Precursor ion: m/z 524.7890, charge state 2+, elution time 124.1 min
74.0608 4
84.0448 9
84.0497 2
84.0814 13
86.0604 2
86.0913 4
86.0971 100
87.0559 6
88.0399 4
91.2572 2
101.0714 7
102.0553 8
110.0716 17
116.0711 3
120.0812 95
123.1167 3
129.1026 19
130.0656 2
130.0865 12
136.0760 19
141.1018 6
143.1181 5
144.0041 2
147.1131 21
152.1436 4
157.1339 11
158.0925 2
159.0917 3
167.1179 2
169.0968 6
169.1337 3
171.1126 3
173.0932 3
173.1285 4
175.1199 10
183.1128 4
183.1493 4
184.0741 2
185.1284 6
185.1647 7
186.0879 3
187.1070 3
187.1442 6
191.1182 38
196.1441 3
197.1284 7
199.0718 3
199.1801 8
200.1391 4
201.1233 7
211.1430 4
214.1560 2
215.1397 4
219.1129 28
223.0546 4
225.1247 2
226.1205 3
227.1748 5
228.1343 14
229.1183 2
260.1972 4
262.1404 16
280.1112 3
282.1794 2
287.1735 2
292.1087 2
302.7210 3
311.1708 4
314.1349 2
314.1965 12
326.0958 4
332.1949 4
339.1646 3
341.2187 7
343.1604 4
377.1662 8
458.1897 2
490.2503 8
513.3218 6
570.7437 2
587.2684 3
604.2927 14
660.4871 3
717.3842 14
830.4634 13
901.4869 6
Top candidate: FALLNLDDK
How sure: 0.99
Modifications: none
Calculated monoisotopic mass: 1047.5601 Da
Precursor error: +3.2 ppm
Intensity explained: 67%
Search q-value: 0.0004
From protein: K+/Cl-Cotransporter (kcc-2, H2KZC3)
Location: 704-712
Taxon: Caenorhabditis elegans
Explained peaks: immonium L/I 86.0971; immonium F 120.0812; a2 191.1182; b2 219.1129; y1 147.1131; y1-H2O 129.1026; y2 262.1404; y5 604.2927; y6 717.3842; int(LN) 228.1343; immonium K-NH3 84.0814; y7 830.4634; y1-NH3 130.0865; int(AL-CO) 157.1339; y3 377.1662; int(LL-CO) 199.1801; y4 490.2503; int(LD-CO) 201.1233; int(LLN) 341.2187; int(AL) 185.1284; y8 901.4869; immonium N 87.0559; int(LL) 227.1748; b3 332.1949; int(NLD) 343.1604; int(LN-CO) 200.1391; immonium D 88.0399; y5-NH3 587.2684; int(LD) 229.1183; int(NLDD) 458.1897

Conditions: Species listed for the study: Caenorhabditis elegans and Homo sapiens. Digestion: trypsin. How were the spectra acquired? On Q Exactive HF, using HCD.